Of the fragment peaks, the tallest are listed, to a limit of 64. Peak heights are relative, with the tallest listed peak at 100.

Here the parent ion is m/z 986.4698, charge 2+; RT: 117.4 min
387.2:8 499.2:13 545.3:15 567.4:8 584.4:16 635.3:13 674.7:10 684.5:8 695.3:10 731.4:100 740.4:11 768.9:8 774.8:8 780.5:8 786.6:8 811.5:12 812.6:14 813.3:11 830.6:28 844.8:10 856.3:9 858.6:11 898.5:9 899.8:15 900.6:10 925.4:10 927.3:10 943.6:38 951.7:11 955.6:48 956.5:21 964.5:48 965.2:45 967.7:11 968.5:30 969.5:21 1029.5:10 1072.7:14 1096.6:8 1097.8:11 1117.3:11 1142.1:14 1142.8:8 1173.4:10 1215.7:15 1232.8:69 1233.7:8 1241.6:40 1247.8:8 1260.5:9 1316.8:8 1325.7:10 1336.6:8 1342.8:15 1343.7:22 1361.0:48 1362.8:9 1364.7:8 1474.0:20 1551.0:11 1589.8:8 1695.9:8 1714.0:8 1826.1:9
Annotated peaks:
m/z 731.4: y7
m/z 1232.8: y11
m/z 1361.0: y12
m/z 1241.6: b10
m/z 943.6: y9
m/z 830.6: y8
m/z 1343.7: y12-NH3
m/z 1474.0: y13
m/z 584.4: a5
m/z 545.3: y5
m/z 1342.8: y12-H2O
m/z 1215.7: y11-NH3
m/z 812.6: y8-H2O
m/z 1072.7: y10
m/z 499.2: b4
m/z 740.4: b6
m/z 1029.5: b8
m/z 1826.1: b16
m/z 1233.7: y11 iso1
m/z 1142.8: b9
m/z 1695.9: b15-NH3
Proposed peptide: YGYDIQC(+57.02)EIVGEDGIIK
Confidence: confident, 99%
Modified residues: carbamidomethylation on C7 | Chemical formula: C87H134N20O30S | Precursor error: -2.3 ppm | Intensity explained: 48% | Bond coverage: 9 of 16 | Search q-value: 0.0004 | Protein match: Inositol 2-dehydrogenase/D-chiro-inositol 3-dehydrogenase (iolG, P26935) | Protein positions: 233-249 | Taxon: Bacillus subtilis | Order not shown by the fragments: Y1-D4, G11-E12, D13-I16

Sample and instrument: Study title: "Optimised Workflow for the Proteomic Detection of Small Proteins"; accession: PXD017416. Sampled organism(s): Bacillus subtilis subsp. subtilis str. 168. Digested with trypsin. Fragmentation was carried out by CID. Expect fragment mass errors of up to 0.5 m/z.